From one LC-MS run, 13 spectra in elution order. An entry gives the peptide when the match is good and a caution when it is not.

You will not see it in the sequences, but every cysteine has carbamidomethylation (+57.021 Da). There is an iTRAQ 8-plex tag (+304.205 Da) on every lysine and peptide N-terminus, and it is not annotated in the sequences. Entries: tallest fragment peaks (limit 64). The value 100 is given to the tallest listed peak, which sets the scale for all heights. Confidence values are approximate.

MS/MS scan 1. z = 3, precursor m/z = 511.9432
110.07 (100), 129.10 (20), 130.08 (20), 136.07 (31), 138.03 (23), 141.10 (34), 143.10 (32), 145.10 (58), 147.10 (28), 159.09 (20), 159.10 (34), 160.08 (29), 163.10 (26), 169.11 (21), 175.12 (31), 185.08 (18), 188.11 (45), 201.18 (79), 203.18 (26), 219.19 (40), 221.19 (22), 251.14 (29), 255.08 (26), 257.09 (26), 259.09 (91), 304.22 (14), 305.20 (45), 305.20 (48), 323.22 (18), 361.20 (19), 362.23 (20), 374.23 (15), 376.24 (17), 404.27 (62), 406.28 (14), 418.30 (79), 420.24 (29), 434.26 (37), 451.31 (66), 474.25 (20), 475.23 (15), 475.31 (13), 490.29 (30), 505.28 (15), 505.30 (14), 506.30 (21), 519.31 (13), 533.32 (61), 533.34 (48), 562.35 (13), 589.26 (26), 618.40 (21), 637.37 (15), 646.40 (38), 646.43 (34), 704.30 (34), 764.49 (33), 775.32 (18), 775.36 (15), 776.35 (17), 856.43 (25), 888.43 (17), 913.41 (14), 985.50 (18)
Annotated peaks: {"y1": 175.12, "b1": 404.27, "y4": 474.25, "b2": 533.32, "y5": 589.26, "a3": 618.40, "b3": 646.40, "y6": 704.30, "y7": 775.32, "y8": 888.43}
First choice: VEIIAN[Deamidated]DQGNR [likely]; VEIIANDQGN[Deamidated]R [unlikely]; VEIIANDQ[Deamidated]GNR [unlikely]
The peaks do not settle the modification site.
Neutral mass: 1532.808 Da

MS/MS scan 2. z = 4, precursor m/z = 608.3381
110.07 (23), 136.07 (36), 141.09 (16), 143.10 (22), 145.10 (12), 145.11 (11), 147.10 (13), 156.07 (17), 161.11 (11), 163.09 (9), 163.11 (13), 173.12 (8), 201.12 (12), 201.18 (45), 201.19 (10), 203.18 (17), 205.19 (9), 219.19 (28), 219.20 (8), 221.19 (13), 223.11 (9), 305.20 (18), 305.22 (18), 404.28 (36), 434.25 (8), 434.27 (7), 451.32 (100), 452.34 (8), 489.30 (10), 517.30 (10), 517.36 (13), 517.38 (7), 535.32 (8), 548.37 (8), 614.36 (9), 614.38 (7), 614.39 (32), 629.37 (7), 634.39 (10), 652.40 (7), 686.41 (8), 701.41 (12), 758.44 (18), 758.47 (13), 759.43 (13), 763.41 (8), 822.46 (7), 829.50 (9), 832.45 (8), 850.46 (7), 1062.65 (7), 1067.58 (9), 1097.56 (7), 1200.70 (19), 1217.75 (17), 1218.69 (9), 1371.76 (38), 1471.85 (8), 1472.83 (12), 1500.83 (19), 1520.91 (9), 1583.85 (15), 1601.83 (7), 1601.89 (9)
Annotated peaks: {"b1": 404.28, "y1": 451.32, "b2": 517.36, "y2": 614.38, "b9^2": 629.37, "y3": 701.41, "y4": 758.44, "b8": 1200.70, "b10": 1371.76, "b11": 1500.83, "b12-H2O": 1583.85, "b12": 1601.89}
First choice: VLMLRPADGNETAGSYK [confident]
Elemental formula: C92[13C]14H176N28[15N]2O32S; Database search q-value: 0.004; Neutral mass: 2429.323 Da; Termini: one end was not made by the enzyme

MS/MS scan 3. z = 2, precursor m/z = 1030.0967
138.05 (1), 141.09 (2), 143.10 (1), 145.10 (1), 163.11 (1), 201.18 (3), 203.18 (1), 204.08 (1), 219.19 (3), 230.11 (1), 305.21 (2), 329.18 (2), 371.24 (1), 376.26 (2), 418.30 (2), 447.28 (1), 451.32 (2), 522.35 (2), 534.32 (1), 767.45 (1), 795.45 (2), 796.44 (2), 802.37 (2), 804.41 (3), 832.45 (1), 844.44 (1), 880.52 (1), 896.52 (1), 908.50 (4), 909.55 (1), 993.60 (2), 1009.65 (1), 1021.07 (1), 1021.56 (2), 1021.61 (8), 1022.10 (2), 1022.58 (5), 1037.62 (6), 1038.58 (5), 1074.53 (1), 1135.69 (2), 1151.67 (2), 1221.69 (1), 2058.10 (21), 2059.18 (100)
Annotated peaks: {"b2": 447.28, "y1": 451.32, "y2": 522.35, "b3": 534.32, "a6": 880.52, "b6": 908.50, "a7": 993.60, "parent-H2O^2": 1021.07, "parent-NH3^2": 1021.56, "b7": 1021.61, "y8": 1038.58, "y9": 1151.67, "b9": 1221.69}
First choice: AASFNIIP[Oxidation]SSTGAAK [unlikely]
Neutral mass: 2058.179 Da

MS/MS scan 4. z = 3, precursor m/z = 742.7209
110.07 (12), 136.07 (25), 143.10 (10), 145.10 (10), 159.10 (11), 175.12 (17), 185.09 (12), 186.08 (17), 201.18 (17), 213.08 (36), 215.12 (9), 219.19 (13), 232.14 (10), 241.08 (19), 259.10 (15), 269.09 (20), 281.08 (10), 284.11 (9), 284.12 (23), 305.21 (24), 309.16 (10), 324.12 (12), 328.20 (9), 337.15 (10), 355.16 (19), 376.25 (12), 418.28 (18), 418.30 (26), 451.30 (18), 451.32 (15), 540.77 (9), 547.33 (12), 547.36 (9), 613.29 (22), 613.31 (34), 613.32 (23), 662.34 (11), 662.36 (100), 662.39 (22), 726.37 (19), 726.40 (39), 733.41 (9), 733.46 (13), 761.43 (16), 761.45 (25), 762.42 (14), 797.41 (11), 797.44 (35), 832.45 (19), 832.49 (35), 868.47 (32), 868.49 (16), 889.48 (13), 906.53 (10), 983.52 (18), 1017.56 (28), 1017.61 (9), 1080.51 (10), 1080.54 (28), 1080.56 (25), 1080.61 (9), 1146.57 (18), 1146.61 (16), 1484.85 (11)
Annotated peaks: {"y1": 175.12, "y2": 232.14, "internal GN[Ammonia-loss]GG": 269.09, "internal PDA": 284.12, "y3-NH3": 328.20, "b1": 418.30, "y12^2": 540.77, "b2": 547.33, "y7": 613.31, "b3": 662.36, "y8": 726.40, "b4": 761.43, "y9": 797.44, "b5": 832.49, "y10": 868.47, "b6": 889.48, "b7": 1017.56, "y12": 1080.54, "b8": 1146.61}
First choice: LEDVAGQEPDAALGN[Ammonia-loss]GGLGR [likely]
Neutral mass: 2225.141 Da

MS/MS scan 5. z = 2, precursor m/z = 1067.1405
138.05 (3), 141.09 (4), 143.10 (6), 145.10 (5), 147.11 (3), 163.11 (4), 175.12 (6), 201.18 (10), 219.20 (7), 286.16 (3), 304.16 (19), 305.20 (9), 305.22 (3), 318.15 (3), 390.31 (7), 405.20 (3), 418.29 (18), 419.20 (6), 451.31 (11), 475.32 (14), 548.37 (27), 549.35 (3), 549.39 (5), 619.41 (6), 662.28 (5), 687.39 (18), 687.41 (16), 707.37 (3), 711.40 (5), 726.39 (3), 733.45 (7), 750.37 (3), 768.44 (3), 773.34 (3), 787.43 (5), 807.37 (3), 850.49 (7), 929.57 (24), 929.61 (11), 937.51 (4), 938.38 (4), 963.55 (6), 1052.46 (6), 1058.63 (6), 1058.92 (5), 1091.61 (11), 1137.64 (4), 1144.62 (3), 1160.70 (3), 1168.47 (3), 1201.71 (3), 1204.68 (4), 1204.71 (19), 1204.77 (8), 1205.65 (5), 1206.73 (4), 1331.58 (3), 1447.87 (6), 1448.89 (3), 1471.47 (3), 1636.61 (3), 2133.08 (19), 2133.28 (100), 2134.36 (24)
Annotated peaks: {"a1": 390.31, "b1": 418.29, "y1": 451.31, "b2": 475.32, "y2": 548.37, "y3": 619.41, "b4": 687.39, "y4": 733.45, "y6": 929.57, "b6": 963.55, "parent-NH3^2": 1058.63, "b7": 1091.61, "b8": 1204.68}
First choice: LGPN[Deamidated]YLQIPVNAPK [likely]; LGPN[Deamidated]YLQLPVNAPK [unlikely]
Leucine and isoleucine cannot be told apart here.
Neutral mass: 2132.266 Da

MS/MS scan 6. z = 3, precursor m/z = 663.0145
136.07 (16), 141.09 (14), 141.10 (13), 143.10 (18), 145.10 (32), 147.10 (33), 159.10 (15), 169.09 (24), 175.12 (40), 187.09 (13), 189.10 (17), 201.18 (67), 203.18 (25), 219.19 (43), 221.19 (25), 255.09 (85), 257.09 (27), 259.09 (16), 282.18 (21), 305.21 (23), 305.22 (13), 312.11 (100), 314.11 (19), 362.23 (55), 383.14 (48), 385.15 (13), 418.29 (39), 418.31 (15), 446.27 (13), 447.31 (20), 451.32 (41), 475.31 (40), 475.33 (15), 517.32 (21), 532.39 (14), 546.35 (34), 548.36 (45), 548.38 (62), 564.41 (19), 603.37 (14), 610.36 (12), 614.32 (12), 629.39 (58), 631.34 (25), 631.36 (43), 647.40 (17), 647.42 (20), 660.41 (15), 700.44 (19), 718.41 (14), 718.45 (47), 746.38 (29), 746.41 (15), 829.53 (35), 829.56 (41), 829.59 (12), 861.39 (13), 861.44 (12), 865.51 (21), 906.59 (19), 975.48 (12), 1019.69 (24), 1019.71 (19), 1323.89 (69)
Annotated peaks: {"y1": 175.12, "b1": 362.23, "y4": 446.27, "b3": 546.35, "y6-NH3": 614.32, "b4-H2O": 629.39, "y6": 631.36, "b4": 647.40, "b5-H2O": 700.44, "b5": 718.45, "y7": 746.38, "y8": 861.39, "b6": 865.51}
First choice: GLATAFFNDN[Deamidated]NASLAR [confident]
Elemental formula: C80[13C]7H135N24[15N]O28; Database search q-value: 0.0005; Neutral mass: 1986.022 Da

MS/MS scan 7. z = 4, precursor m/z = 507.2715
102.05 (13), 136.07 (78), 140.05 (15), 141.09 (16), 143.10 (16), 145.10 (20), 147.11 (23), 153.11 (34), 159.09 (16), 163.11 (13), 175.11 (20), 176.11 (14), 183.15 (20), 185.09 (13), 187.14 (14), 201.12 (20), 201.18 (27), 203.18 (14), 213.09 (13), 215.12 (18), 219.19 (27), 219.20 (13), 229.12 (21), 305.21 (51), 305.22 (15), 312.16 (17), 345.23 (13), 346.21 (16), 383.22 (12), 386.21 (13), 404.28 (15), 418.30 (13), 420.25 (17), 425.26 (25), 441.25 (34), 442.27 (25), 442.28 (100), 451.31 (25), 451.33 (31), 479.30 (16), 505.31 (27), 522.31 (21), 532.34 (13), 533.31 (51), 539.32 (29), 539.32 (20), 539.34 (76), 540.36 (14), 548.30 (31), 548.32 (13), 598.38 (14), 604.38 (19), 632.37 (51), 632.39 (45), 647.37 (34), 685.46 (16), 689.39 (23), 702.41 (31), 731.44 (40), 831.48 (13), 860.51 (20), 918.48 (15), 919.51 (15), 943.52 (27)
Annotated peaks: {"y4-NH3": 425.26, "y4": 442.28, "a2": 505.31, "y5-NH3": 522.31, "b2": 533.31, "y5": 539.32, "a3": 604.38, "b3": 632.37, "y6": 702.41, "b4": 731.44, "y8": 918.48, "b6-H2O": 943.52}
First choice: PMVVETFSEYPPLGR [confident]
Elemental formula: C86[13C]7H144N21[15N]O26S; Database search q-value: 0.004; Neutral mass: 2025.057 Da

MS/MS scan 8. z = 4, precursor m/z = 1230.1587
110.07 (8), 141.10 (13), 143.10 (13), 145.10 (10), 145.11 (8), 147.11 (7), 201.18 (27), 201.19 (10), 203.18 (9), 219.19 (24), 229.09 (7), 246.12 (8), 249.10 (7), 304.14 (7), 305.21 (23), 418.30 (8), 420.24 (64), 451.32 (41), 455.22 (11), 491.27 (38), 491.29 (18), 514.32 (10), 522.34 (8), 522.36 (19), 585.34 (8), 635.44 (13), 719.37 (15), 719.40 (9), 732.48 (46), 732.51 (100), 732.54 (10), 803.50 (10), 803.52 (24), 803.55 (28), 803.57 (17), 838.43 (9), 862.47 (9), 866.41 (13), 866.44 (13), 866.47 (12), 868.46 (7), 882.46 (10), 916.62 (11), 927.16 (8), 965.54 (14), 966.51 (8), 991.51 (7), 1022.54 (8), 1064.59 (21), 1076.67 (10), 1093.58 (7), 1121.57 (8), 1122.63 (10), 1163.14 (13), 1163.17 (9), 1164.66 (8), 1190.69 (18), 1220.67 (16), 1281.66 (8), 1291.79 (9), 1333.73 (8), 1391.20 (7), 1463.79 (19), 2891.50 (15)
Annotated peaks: {"imm H": 110.07, "whole tag": 305.21, "b1": 420.24, "y1": 451.32, "b2": 491.27, "y2": 522.36, "y3": 635.44, "b4": 719.37, "y4": 732.48, "y5": 803.52, "internal HEYK": 862.47, "b5": 866.44, "y6": 916.62, "b19^3": 927.16, "b7": 1064.59, "y8": 1190.69, "b9": 1220.67}
First choice: DAPMFVVGVNEHEYKPELDIISNASCTTNCLAPLAK selected as M+1 [likely]; DAPMFVVGVNEHEYKPELDIISN[Deamidated]ASCTTNCLAPLAK [unlikely]; DAPMFVVGVN[Deamidated]EHEYKPELDIISNASCTTNCLAPLAK [unlikely]
Deamidation and a 13C precursor both add about 1 Da.
Neutral mass: 4916.606 Da (M+1 peak)

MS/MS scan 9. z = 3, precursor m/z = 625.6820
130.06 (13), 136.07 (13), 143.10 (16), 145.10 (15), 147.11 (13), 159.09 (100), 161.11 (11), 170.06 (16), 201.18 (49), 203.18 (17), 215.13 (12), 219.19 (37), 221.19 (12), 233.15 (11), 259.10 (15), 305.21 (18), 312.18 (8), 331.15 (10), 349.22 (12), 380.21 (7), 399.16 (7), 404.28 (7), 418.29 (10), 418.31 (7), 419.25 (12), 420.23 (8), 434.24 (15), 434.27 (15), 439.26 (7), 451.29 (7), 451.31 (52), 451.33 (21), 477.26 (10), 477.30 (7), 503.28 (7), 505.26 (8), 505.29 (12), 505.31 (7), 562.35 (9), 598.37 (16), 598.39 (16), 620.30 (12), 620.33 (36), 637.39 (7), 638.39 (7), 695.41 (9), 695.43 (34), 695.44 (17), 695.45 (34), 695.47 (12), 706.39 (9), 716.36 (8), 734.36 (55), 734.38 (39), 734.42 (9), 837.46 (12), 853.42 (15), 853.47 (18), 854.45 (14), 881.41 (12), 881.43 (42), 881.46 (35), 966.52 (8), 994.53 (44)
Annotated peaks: {"imm W": 159.09, "whole tag": 305.21, "y1": 451.31, "a2": 477.30, "b2": 505.29, "y2": 598.39, "y7-NH3^2": 620.33, "y3": 695.44, "b4-H2O": 716.36, "b4": 734.36, "b5": 881.43, "a6": 966.52, "b6": 994.53}
First choice: EANN[Deamidated]FLWPFK [likely]; EAN[Deamidated]NFLWPFK [unlikely]
The peaks do not settle the modification site.
Neutral mass: 1874.024 Da

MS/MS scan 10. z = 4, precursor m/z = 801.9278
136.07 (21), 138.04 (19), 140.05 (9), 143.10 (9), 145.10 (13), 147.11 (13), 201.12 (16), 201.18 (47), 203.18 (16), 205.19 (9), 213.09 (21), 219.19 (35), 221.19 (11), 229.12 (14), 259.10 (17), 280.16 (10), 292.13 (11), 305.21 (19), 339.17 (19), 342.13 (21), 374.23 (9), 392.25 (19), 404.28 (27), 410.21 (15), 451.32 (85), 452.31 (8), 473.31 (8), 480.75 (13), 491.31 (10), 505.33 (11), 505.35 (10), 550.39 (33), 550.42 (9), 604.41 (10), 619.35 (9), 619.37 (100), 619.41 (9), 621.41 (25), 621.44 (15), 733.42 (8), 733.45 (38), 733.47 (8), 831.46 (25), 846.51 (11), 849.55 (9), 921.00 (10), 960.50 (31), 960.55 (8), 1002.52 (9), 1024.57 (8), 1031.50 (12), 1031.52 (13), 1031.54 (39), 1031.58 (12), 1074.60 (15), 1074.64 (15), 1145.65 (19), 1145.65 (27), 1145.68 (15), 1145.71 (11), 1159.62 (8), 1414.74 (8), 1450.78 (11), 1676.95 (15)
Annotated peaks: {"imm Y": 136.07, "internal AYG": 292.13, "internal PDE": 342.13, "b1": 392.25, "y1": 451.32, "b2": 505.33, "b3": 619.37, "b5": 831.46, "y16^2": 921.00, "b6": 960.50, "y17^2": 1002.52, "b7": 1031.52, "y11": 1414.74}
First choice: SINPDEAVAYGAAVQAAILSGEGNEK with a sodium ion in place of a proton (+21.982 Da); the site is not settled [possible]
Neutral mass: 3203.682 Da

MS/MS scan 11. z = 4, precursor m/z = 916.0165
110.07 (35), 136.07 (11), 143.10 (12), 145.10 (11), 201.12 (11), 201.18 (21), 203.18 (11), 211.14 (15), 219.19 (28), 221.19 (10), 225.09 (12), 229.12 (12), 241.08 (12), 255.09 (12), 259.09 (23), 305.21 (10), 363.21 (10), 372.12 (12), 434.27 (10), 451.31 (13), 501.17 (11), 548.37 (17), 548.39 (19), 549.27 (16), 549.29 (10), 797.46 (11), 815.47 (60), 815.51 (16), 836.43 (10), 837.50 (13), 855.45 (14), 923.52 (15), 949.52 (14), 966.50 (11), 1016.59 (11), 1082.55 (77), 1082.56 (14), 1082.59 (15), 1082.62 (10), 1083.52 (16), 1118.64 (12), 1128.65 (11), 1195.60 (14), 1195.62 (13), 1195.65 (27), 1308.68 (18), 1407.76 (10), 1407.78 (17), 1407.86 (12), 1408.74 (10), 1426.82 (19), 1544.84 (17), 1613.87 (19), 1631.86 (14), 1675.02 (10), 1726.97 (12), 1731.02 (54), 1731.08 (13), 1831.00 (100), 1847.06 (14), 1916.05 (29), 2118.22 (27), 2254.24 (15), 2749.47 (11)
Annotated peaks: {"imm H": 110.07, "whole tag": 305.21, "b1": 434.27, "b2": 549.29, "y7-H2O": 797.46, "y7": 815.47, "b5-H2O": 836.43, "y12^2": 837.50, "y14^2": 923.52, "b21^3": 949.52, "b7": 1082.55, "y18-H2O^2": 1118.64, "b8": 1195.62, "b9": 1308.68, "b10": 1407.76, "b11": 1544.84, "b12-H2O": 1613.87, "b12": 1631.86, "b13-H2O": 1726.97, "y13": 1731.02, "y18": 2254.24}
First choice: EDFGTIDILVHSLAN[Deamidated]GPEVTKPLLETSR [probable]
Elemental formula: C149[13C]14H266N40[15N]2O52; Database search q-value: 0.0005; Neutral mass: 3660.037 Da

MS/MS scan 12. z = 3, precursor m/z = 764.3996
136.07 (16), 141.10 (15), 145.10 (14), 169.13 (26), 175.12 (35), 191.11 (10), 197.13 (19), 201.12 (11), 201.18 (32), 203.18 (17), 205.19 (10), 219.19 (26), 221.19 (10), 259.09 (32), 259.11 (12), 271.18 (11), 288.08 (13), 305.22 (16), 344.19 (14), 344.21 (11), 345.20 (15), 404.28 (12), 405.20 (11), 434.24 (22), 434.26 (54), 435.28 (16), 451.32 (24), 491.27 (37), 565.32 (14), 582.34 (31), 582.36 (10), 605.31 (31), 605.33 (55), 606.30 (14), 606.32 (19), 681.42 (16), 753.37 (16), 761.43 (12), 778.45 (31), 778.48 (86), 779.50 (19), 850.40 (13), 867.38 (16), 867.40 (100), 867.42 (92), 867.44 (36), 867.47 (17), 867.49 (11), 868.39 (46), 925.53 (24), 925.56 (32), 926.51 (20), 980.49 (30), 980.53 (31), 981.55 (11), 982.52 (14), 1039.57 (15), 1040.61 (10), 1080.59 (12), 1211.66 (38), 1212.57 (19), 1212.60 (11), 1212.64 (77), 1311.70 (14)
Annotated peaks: {"y1": 175.12, "b1": 434.26, "b2": 491.27, "b3": 605.31, "b5-NH3": 850.40, "b5": 867.42, "b6": 980.49, "y10": 1212.60, "y11": 1311.70}
First choice: EGNFDLVGNNFP[Oxidation]VFFVR [unlikely]
Neutral mass: 2290.177 Da

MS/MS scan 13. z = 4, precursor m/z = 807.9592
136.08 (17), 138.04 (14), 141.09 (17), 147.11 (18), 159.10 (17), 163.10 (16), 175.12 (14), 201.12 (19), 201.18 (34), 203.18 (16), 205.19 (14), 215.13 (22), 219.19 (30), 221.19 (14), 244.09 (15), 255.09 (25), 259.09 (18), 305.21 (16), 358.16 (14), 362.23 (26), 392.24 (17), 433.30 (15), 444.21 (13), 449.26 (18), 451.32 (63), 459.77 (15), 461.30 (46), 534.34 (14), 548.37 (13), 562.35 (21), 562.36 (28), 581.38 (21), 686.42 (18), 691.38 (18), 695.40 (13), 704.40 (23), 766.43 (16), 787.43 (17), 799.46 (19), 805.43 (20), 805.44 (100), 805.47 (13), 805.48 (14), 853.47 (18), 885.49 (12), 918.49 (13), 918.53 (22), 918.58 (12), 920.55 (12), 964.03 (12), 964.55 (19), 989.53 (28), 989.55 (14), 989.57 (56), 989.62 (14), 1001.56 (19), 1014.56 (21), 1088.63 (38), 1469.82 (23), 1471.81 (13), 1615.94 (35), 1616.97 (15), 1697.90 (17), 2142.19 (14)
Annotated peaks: {"b1": 392.24, "b2": 449.26, "y1": 451.32, "b3": 562.35, "b5-H2O": 787.43, "b5": 805.43, "b6": 918.53, "y5": 920.55, "y15^2": 964.03, "b7": 989.55, "y16^2": 1014.56, "b8": 1088.63, "y10": 1471.81}
First choice: SGLQDLAVLTGGDLITEELGLNLEK and a sodium ion in place of a proton (+21.982 Da), position not fixed by the fragments [probable]
Neutral mass: 3227.808 Da

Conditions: Material from Arachis hypogaea was analysed. The sample: run type: fraction series; material: shell; extract: high-pH reversed-phase peptide fraction; itraq channels: mixed treatment conditions. Digestion: trypsin. Source instrument: TripleTOF 5600.